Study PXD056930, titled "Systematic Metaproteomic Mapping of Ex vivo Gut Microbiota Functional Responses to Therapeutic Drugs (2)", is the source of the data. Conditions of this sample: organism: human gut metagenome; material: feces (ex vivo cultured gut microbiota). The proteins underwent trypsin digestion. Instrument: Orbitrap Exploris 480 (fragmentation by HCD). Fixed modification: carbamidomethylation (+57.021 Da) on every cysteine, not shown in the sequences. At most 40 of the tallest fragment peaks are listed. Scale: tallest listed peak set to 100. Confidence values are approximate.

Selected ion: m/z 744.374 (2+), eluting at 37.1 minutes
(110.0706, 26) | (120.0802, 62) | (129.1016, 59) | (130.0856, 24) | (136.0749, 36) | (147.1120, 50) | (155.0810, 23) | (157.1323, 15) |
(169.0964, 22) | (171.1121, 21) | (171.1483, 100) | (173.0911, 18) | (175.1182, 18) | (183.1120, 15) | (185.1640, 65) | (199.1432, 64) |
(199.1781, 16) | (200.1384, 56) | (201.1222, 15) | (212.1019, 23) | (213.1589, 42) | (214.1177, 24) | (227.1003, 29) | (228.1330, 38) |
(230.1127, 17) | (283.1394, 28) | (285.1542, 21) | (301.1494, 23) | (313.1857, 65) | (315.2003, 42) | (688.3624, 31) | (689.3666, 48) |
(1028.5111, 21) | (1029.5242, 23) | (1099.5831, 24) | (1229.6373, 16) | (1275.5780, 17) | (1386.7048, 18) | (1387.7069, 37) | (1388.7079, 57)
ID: IVAADN[Deamidated]GDAWLDVK (25%)
Precursor neutral mass: 1486.733 Da
Ion assignments: 129.10 y1-H2O, 130.09 y1-NH3, 147.11 y1, 185.16 a2, 213.16 b2, 1275.58 y12